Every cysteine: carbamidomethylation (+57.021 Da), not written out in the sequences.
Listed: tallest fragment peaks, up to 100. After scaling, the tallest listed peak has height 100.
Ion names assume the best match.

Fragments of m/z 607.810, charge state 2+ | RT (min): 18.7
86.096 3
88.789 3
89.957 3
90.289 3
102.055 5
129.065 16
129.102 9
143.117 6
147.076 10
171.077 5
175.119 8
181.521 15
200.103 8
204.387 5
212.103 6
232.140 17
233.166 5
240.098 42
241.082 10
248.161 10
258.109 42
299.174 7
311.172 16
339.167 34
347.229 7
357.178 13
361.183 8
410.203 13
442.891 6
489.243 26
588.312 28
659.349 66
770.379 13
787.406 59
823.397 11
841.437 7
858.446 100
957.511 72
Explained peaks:
- y1 +R, 175.119
- y2 +G, 232.140
- y3 +E, 361.183
- y4 +Q, 489.243
- y5 +V, 588.312
- y6 +A, 659.349
- y7 +Q, 787.406
- y8 +A, 858.446
- y9 +V, 957.511
- b2 +EQ, 258.109
- b3 +V, 357.178
- y7-NH3, 770.379
- b2-H2O, 240.098
- b2-NH3, 241.082
- b3-H2O, 339.167
- b4-H2O, 410.203
- a1, 102.055
- int. AQ, 200.103
- int. QVA, 299.174
Sequence: EQVAQAVQEGR
Certainty: very high
Close rivals: -
Modified residues: none
Calculated monoisotopic mass: 1213.6051 Da
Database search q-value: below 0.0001
Source protein: Pre-rRNA processing protein (TGME49_225125, S8GF05)
Location: 892-902

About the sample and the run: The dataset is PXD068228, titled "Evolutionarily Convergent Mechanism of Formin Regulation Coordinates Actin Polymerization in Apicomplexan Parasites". Organism of origin: Toxoplasma gondii ME49. Bead-bound proteins boiled in reducing buffer, partly separated on 12% Bis-Tris gel, Coomassie-stained, excised, reduced, alkylated, trypsin-digested in gel; 2 h C18 nanoLC on Orbitrap Eclipse, data-dependent HCD MS2. Sample details: strain: ME49; extract: in-gel tryptic digest. The proteins underwent trypsin digestion. Source instrument: Orbitrap Eclipse.